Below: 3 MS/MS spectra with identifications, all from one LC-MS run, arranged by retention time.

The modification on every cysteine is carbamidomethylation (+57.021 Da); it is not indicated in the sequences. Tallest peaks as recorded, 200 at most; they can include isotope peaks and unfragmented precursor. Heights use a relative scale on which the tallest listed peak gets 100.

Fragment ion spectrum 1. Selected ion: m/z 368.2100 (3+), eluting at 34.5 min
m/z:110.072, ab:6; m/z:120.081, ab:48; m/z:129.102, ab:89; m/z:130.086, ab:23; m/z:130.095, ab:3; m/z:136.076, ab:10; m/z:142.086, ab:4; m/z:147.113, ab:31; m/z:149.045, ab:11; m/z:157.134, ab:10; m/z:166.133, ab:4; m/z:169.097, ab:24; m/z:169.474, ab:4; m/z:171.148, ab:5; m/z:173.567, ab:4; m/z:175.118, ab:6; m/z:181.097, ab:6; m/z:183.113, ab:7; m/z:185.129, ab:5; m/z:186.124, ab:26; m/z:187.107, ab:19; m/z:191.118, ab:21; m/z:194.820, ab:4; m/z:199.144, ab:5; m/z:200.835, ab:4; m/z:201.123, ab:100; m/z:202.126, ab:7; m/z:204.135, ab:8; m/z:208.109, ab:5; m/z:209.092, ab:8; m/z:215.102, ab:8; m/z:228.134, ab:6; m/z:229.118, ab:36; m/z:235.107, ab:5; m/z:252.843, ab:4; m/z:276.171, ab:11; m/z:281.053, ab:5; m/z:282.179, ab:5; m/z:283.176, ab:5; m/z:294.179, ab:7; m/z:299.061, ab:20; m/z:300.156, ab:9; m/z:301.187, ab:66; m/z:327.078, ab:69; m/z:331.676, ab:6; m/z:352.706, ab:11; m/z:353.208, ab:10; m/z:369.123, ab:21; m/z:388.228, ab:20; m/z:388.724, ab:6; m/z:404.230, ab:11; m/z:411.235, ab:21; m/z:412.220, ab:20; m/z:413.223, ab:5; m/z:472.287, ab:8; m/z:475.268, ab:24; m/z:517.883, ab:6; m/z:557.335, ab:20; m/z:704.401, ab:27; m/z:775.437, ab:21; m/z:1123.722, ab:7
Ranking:
* VN(+0.98)LAFKQPGK | 90%
Elemental formula: C51H83N13O14
Calculated mass: 1101.6182 Da
Mass error: -9.1 ppm
Share of listed intensity explained: 52%
From protein: Vacuolar protein sorting-associated protein 26A (VPS26A, O75436)
Peak annotations: y1 at 147.113; y2 at 204.135; y3 at 301.187; y5 at 557.335; y6 at 704.401; y6^2 at 352.706; y7 at 775.437; y7^2 at 388.228; b2 at 215.102; y1-H2O at 129.102; y1-NH3 at 130.086; y2-H2O at 186.124; y3-H2O at 283.176; y4-H2O at 411.235; y4-NH3 at 412.220; a2 at 187.107; int N(+0.98)LA at 300.156; int FKQ at 404.230; int AFKQ at 475.268; imm(F) at 120.081; y6^2 iso1 at 353.208; y4-NH3 iso1 at 413.223

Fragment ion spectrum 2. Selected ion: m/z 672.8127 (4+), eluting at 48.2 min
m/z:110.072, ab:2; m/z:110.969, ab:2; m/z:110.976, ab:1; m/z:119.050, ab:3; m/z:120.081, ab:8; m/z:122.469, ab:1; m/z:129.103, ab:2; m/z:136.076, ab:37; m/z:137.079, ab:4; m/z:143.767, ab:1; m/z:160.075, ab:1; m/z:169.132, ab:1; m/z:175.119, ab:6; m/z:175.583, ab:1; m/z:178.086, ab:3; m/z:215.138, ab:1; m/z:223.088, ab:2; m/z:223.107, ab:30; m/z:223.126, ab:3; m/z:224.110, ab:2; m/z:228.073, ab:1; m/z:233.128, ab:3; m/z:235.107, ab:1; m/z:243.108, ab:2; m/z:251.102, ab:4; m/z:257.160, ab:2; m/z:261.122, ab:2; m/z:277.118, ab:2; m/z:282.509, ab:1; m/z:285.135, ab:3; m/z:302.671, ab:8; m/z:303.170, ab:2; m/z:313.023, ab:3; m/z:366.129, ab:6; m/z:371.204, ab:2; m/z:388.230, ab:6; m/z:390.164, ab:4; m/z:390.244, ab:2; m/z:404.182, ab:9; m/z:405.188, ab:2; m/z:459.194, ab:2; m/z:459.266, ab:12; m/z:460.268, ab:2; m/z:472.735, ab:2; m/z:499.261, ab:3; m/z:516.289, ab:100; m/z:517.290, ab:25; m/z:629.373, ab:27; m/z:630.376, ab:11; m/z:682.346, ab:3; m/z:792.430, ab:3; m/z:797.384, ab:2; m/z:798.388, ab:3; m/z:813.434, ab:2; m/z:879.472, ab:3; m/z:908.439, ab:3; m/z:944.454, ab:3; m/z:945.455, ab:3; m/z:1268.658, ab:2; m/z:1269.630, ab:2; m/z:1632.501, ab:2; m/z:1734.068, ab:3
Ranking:
* SYDFEFM(+15.99)QVEKPYESYIGANVR | 90%
Elemental formula: C122H174N28O39S
Calculated mass: 2687.2214 Da
Mass error: +0.1 ppm
Share of listed intensity explained: 77%
From protein: Vacuolar protein sorting-associated protein 26A (VPS26A, O75436)
Peak annotations: y1 at 175.119; y3 at 388.230; y4 at 459.266; y5 at 516.289; y6 at 629.373; y7 at 792.430; y8 at 879.472; b2 at 251.102; b3 at 366.129; y2-NH3 at 257.160; y3-NH3 at 371.204; y5-NH3 at 499.261; a2 at 223.107; int PY-CO at 233.128; int GAN at 243.108; int PY at 261.122; int FE at 277.118; int PYE at 390.164; imm(F) at 120.081; imm(Y) at 136.076; imm(Y) iso1 at 137.079; a2 iso1 at 224.110; y4 iso1 at 460.268; y5 iso1 at 517.290; y6 iso1 at 630.376

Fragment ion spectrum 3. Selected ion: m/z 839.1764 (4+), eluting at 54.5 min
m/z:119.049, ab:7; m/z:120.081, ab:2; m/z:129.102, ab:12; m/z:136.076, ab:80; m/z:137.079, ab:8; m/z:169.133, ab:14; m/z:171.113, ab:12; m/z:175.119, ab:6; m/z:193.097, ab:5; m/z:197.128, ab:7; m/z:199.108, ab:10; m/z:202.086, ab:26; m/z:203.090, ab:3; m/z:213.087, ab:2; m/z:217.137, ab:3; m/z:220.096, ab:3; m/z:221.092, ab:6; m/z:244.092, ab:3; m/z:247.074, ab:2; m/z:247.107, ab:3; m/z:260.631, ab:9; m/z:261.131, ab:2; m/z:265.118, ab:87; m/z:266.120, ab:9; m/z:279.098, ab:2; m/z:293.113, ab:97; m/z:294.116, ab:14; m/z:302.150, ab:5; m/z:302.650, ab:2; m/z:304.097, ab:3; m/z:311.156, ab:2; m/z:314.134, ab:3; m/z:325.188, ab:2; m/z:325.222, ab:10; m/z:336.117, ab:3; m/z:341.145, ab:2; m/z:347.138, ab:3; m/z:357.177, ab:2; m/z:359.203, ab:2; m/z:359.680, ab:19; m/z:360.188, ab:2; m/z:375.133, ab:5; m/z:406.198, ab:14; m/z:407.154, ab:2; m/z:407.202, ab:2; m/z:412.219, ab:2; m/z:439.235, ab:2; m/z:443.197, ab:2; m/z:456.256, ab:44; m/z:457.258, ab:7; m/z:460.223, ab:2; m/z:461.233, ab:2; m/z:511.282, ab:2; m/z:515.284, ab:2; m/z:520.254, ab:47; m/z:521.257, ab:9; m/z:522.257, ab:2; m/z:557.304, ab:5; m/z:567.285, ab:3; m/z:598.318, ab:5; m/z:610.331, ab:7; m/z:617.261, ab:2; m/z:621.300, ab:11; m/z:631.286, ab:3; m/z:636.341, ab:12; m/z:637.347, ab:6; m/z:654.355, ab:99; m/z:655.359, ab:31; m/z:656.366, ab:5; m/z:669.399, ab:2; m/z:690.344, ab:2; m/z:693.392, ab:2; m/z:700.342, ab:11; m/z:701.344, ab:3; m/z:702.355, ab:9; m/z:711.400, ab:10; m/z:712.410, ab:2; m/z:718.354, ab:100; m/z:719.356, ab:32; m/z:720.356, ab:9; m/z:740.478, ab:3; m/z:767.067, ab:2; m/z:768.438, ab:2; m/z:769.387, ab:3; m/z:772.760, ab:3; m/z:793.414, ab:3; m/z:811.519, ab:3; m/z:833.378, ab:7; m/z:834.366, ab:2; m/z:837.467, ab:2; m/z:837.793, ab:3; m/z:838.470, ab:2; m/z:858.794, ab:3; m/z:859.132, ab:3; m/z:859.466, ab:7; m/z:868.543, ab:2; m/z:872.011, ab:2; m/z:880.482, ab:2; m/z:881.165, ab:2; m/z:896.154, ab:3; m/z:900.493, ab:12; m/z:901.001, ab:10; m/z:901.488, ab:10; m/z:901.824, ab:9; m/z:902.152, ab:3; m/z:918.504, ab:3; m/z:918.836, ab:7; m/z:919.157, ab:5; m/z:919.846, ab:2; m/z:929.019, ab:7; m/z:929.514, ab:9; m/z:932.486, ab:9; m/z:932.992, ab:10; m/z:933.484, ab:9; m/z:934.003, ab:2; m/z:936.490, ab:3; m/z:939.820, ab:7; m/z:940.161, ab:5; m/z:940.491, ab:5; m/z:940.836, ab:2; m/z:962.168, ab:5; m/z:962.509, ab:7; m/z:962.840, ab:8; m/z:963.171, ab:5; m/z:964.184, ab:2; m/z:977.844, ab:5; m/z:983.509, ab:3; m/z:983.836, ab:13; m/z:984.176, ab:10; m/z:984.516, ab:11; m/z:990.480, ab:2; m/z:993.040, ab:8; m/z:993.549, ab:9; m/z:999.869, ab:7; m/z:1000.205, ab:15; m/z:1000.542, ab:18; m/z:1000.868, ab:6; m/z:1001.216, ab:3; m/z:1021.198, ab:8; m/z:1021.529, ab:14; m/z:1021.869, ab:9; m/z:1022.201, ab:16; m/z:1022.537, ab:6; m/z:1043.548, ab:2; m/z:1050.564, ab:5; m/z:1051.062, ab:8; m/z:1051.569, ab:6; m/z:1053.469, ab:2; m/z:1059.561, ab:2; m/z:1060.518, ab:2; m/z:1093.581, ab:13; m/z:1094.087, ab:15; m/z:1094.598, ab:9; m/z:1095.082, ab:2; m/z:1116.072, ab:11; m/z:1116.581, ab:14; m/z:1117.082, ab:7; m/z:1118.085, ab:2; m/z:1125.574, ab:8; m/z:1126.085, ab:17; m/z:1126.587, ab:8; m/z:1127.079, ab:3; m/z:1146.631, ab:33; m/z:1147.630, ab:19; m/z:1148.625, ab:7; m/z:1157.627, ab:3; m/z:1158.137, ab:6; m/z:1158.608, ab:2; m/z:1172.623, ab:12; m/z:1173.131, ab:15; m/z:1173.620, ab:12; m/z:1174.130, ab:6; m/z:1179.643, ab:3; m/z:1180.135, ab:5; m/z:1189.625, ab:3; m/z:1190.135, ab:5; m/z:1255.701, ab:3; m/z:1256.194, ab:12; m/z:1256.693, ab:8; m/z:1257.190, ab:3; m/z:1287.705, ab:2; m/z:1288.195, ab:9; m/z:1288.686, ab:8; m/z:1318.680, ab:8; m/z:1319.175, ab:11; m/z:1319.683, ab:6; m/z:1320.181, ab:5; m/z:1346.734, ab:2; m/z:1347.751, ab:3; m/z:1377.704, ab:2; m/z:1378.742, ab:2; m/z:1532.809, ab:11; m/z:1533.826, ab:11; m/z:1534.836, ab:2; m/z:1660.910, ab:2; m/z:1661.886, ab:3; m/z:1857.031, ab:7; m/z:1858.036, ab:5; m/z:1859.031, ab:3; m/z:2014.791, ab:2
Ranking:
* YEIMDGAPVKGESIPIRLFLAGYDPTPTM(+15.99)R | 90%
Elemental formula: C151H237N37O45S2
Calculated mass: 3352.6836 Da
Mass error: -2.1 ppm
Share of listed intensity explained: 65%
From protein: Vacuolar protein sorting-associated protein 26A (VPS26A, O75436)
Peak annotations: y1 at 175.119; y4 at 520.254; y4^2 at 260.631; y5 at 621.300; y5^2 at 311.156; y6 at 718.354; y6^2 at 359.680; y7 at 833.378; y9 at 1053.469; y16^2 at 932.486; y20^2 at 1125.574; y21^2 at 1189.625; y21^3 at 793.414; y23^2 at 1287.705; y23^3 at 858.794; y26^3 at 939.820; y27^3 at 983.509; y28^3 at 1021.198; b2 at 293.113; b3 at 406.198; b22^2 at 1179.643; b24^2 at 1318.680; b27^3 at 977.844; b29^3 at 1060.518; y3-CH4SO at 359.203; y4-CH4SO at 456.256; y5-CH4SO at 557.304; y5-H2O^2 at 302.150; y6-CH4SO at 654.355; y6-H2O at 700.342; y7-CH4SO at 769.387; y16-CH4SO^2 at 900.493; y20-CH4SO^2 at 1093.581; y21-CH4SO^2 at 1157.627; b19-NH3^2 at 1050.564; a2 at 265.118; int PV-CO at 169.133; int PT-CO at 171.113; int GY-CO at 193.097; int PV at 197.128; int PT at 199.108; int DP at 213.087; int GY at 221.092; int DGA at 244.092; int MD at 247.074; int YD at 279.098; int MDG at 304.097; int DPT at 314.134; int GAPV at 325.188; int PVK at 325.222; int GYD at 336.117; int DGAP at 341.145; int MDGA at 375.133; int AGYD at 407.154; int PVKGES at 598.318; int PIRLFL at 740.478; imm(F) at 120.081; imm(Y) at 136.076; imm(Y) iso1 at 137.079; y4^2 iso1 at 261.131; a2 iso1 at 266.120; b2 iso1 at 294.116; y5-H2O^2 iso1 at 302.650; b3 iso1 at 407.202; y4-CH4SO iso1 at 457.258; y4 iso1 at 521.257; y4 iso2 at 522.257; y6-CH4SO iso1 at 655.359; y6-CH4SO iso2 at 656.366; y6-H2O iso1 at 701.344; y6 iso1 at 719.356; y6 iso2 at 720.356; y23^3 iso1 at 859.132; y23^3 iso2 at 859.466; y16-CH4SO^2 iso1 at 901.001; y16^2 iso1 at 932.992; y26^3 iso1 at 940.161; y26^3 iso2 at 940.491; y28^3 iso1 at 1021.529; y28^3 iso2 at 1021.869; y28^3 iso3 at 1022.201; b19-NH3^2 iso1 at 1051.062; b19-NH3^2 iso2 at 1051.569; y20-CH4SO^2 iso1 at 1094.087; y20-CH4SO^2 iso2 at 1094.598; y20^2 iso1 at 1126.085; y20^2 iso2 at 1126.587; y20^2 iso3 at 1127.079; y21-CH4SO^2 iso1 at 1158.137; b22^2 iso1 at 1180.135; y21^2 iso1 at 1190.135; b24^2 iso1 at 1319.175; b24^2 iso2 at 1319.683; b24^2 iso3 at 1320.181

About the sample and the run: Biological source: Homo sapiens. The sample was digested using trypsin. Fragmentation was done with HCD.